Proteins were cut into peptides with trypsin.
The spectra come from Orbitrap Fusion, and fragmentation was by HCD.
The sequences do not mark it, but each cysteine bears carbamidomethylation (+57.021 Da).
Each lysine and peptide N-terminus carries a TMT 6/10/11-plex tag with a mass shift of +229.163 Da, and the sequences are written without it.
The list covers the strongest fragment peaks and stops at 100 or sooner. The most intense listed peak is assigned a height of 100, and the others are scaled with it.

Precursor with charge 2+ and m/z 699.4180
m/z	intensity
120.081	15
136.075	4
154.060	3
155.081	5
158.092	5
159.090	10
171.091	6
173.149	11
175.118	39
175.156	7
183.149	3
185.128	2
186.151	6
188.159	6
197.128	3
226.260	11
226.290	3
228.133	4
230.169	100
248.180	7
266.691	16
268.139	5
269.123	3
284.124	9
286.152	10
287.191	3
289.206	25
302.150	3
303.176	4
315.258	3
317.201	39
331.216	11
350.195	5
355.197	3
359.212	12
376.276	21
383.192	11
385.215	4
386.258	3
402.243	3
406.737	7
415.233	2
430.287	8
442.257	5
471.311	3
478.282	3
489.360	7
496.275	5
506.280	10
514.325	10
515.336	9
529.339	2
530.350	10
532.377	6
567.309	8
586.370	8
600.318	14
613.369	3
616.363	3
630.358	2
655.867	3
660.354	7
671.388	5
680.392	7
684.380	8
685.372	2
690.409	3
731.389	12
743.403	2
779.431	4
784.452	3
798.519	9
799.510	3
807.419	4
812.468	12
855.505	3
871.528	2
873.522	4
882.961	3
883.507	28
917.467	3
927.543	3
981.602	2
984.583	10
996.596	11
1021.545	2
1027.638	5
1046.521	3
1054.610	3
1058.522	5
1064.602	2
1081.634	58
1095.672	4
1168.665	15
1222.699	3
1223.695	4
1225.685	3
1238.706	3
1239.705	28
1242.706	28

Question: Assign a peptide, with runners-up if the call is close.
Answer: SPGEVLALVQR (99%)

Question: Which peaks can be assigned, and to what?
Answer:
175.118	y1 +R
303.176	y2 +Q
402.243	y3 +V
515.336	y4 +L
586.370	y5 +A
798.519	y7 +VL
984.583	y9 +GE
1081.634	y10 +P
317.201	b1 +S
600.318	b4 +PGE
812.468	b6 +VL
883.507	b7 +A
996.596	b8 +L
1095.672	b9 +V
158.092	y1-NH3
286.152	y2-NH3
385.215	y3-NH3
1064.602	y10-NH3
289.206	a1
386.258	a2
690.409	prec-H2O 2+
284.124	internal PGE
383.192	internal PGEV
496.275	internal PGEVL
567.309	internal PGEVLA
230.169	whole tag

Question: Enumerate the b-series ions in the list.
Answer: b1, b4, b6, b7, b8 and b9.